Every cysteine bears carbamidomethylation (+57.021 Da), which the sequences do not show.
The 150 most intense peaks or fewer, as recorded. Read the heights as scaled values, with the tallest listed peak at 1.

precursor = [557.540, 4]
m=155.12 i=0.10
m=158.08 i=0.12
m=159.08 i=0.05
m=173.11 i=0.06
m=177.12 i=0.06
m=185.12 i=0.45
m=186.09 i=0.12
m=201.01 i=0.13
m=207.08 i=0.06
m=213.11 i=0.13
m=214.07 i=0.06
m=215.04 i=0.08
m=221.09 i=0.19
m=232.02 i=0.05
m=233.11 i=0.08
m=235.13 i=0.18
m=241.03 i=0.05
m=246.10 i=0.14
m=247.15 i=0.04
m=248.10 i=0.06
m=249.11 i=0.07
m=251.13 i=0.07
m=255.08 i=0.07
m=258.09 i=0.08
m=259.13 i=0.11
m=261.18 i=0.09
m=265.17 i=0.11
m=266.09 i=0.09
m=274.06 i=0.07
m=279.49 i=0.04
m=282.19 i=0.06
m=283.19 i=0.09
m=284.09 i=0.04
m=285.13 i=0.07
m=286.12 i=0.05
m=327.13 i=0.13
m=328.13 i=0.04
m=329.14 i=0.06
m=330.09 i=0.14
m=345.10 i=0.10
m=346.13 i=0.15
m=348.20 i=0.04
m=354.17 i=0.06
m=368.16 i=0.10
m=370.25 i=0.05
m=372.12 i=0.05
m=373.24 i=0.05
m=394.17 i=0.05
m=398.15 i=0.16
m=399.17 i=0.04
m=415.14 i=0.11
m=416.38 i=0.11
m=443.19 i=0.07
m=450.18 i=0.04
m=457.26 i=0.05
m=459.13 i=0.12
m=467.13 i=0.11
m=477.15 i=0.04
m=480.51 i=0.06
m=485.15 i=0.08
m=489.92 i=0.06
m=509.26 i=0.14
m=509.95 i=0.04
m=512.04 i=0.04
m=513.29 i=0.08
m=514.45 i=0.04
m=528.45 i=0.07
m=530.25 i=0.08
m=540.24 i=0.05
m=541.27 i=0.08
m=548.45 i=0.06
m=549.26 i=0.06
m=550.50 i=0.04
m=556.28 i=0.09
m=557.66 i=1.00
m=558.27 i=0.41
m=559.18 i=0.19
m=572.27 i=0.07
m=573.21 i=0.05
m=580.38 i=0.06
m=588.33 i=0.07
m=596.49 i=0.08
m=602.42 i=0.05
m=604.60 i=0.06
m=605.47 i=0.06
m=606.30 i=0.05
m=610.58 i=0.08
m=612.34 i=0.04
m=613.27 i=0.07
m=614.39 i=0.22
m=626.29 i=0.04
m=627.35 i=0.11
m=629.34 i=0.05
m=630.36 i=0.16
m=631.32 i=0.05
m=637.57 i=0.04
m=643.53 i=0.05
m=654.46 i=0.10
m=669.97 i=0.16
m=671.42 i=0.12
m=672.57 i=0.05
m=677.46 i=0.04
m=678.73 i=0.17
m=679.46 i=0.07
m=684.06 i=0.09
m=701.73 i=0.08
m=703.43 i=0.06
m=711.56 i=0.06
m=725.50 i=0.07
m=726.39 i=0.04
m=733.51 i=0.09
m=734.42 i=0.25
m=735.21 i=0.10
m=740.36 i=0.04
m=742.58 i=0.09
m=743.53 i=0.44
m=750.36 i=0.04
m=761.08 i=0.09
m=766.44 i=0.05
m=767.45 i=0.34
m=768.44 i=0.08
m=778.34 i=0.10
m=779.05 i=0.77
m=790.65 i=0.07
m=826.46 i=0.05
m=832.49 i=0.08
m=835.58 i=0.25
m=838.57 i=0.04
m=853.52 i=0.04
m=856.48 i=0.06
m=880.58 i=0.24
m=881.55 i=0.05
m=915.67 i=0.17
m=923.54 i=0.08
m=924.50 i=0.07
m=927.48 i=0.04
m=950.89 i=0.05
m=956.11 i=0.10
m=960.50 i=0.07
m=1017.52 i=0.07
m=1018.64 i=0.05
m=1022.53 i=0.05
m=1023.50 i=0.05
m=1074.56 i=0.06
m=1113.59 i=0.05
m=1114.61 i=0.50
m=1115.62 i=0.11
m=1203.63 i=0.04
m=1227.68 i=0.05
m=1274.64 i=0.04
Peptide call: LVNACLAEELPHIHAFEQK(+8.01)
Chance of being right: 0.99
PTMs: a heavy SILAC label on K19
Formula: C93[13C]6H155N25[15N]2O29S
Monoisotopic mass: 2226.1347 Da
Explained intensity: 35%
Backbone bonds with an ion: 14 of 18
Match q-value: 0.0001
Protein's organism: Homo sapiens
Neutral mass: 2226.131 Da
Order not shown by the fragments: L1-V2, A15-E17
Peak assignments: y1 at 155.12 | a2 at 185.12 | b2 at 213.11 | y2-H2O at 265.17 | y2 at 283.19 | b3 at 327.13 | b4 at 398.15 | b4 iso1 at 399.17 | b5-H2O at 540.24 | y5-H2O at 612.34 | y10++ at 614.39 | y5 at 630.36 | y5 iso1 at 631.32 | b6 at 671.42 | b6 iso1 at 672.57 | y12-H2O++ at 734.42 | b7 at 742.58 | y12++ at 743.53 | y6 at 767.45 | y6 iso1 at 768.44 | y13++ at 779.05 | y14++ at 835.58 | b8-H2O at 853.52 | y7 at 880.58 | y7 iso1 at 881.55 | y15++ at 915.67 | y8 at 1017.52 | y8 iso1 at 1018.64 | b10 at 1113.59 | y9 at 1114.61 | y9 iso1 at 1115.62 | y10 at 1227.68

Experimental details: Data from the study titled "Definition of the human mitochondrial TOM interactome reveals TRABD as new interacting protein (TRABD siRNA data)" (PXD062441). Organism(s): Homo sapiens. Digest: trypsin. Fragmentation by HCD; spectra measured on Orbitrap Ascend. The fragment scans are low resolution (about ±0.5 m/z).